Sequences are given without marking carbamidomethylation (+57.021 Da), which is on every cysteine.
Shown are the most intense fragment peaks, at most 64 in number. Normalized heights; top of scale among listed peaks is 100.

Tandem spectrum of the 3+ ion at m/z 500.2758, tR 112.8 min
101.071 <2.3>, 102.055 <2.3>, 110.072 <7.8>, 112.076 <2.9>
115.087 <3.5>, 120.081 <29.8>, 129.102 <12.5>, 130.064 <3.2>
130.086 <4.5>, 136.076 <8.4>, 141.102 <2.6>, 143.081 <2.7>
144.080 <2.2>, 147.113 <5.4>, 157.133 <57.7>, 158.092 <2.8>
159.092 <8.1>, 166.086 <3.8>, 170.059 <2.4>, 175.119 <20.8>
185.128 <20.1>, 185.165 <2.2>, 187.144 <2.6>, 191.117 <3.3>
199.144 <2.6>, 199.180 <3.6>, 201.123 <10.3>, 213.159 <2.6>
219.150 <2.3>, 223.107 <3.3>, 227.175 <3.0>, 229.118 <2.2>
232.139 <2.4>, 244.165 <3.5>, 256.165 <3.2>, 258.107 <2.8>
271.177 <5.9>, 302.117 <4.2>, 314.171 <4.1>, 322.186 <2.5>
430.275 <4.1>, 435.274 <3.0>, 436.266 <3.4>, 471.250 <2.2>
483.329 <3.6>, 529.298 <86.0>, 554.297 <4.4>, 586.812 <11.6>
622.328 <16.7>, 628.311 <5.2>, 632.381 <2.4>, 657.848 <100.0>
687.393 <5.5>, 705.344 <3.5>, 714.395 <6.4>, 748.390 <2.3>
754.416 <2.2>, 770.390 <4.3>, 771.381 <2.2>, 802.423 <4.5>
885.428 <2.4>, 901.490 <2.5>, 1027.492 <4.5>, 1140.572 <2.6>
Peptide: ALAADVRDWAAAIR (confident)
PTMs: none; Molecular formula: C66H107N21O19; Calculated monoisotopic mass: 1497.8052 Da; Error: +0.2 ppm; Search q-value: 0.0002; Protein match: Sulfhydryl oxidase 2 (Qsox2, Q3TMX7); Location: 97-110
Peak labels: 115.087 -> int AA-CO; 143.081 -> int AA; 157.133 -> a2; 158.092 -> y1-NH3; 159.092 -> immonium W; 175.119 -> y1; 185.128 -> b2; 256.165 -> b3; 258.107 -> int AAD; 271.177 -> y2-NH3; 430.275 -> y4; 471.250 -> y8-NH3 2+; 529.298 -> y9 2+; 586.812 -> y10 2+; 622.328 -> y11 2+; 657.848 -> y12 2+; 687.393 -> y6; 714.395 -> y13 2+; 802.423 -> y7; 1140.572 -> b11

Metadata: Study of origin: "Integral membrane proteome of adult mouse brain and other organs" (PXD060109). This one is from Mus musculus. Sample conditions: genotype: wild type; material: spleen; extract: integral membrane fraction (carbonate-extracted); time: adult. Proteins were cut into peptides with trypsin.